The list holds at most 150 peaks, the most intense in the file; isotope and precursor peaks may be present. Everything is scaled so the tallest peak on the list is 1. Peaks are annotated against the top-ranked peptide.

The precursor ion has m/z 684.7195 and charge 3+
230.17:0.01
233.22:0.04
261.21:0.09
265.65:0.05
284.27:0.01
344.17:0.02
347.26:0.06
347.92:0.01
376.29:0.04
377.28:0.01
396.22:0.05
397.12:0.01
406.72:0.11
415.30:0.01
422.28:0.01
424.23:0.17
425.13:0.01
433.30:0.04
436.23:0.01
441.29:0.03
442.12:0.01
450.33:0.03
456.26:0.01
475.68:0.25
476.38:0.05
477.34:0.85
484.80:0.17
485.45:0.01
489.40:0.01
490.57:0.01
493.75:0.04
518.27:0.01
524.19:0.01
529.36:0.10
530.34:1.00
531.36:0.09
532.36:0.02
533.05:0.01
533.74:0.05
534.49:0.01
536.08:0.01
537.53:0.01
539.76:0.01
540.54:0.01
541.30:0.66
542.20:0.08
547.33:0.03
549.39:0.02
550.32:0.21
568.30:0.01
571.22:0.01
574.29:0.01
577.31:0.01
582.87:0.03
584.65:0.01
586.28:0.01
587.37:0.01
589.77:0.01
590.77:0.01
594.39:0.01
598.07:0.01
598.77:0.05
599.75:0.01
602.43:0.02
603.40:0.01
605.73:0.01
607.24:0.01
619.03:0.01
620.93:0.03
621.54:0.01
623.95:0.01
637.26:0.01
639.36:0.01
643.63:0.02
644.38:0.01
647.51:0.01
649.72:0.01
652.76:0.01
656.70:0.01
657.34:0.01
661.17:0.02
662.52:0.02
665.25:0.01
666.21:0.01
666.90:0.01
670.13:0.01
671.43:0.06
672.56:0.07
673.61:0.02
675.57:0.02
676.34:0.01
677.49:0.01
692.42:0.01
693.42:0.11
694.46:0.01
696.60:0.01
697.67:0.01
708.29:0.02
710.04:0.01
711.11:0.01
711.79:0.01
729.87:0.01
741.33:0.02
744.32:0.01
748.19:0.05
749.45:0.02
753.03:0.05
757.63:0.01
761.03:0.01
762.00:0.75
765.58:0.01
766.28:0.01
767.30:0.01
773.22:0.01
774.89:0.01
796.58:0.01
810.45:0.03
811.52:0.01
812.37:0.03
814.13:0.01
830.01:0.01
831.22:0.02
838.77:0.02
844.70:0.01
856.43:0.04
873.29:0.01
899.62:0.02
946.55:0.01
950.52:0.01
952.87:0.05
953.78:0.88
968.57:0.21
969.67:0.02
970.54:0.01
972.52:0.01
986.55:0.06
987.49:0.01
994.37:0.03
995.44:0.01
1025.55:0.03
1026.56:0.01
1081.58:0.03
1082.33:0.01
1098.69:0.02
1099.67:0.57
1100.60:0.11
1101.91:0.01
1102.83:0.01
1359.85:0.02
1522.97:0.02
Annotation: 376.29 is y1, 433.30 is y2, 530.34 is y3, 693.42 is y4, 347.26 is y4^2+, 856.43 is y5, 953.78 is y6, 477.34 is y6^2+, 533.74 is y7^2+, 620.93 is y9^2+, 529.36 is b3, 406.72 is b6^2+, 899.62 is b7, 450.33 is b7^2+, 986.55 is b8, 493.75 is b8^2+, 1099.67 is b9, 550.32 is b9^2+, 598.77 is b10^2+, 1359.85 is b11, 762.00 is b12^2+, 810.45 is b13^2+, 441.29 is b7-H2O^2+, 968.57 is b8-H2O, 484.80 is b8-H2O^2+, 1081.58 is b9-H2O, 541.30 is b9-H2O^2+, 671.43 is b11-H2O^2+, 753.03 is b12-H2O^2+, 377.28 is y1 M+1, 531.36 is y3 M+1, 694.46 is y4 M+1, 969.67 is b8-H2O M+1, 987.49 is b8 M+1, 1100.60 is b9 M+1
Possible sequences:
#1 (+229.16)-VTVPDASSLPYYPGK(+229.16) | 99%
Elemental formula: C90[13C]8H152N18[15N]2O27; Precursor mass error: +1.1 ppm; Intensity explained: 76%; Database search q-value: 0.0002; Organism: Paratrimastix pyriformis

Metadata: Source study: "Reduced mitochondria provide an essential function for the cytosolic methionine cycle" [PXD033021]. The specimen is from Paratrimastix pyriformis. The sample: material: cells; tmt channels: differential centrifugation subcellular fractions (LOPIT). The peptides result from digestion with trypsin. Which instrument and fragmentation? Orbitrap Fusion and CID. Expect fragment mass errors of up to 0.5 m/z.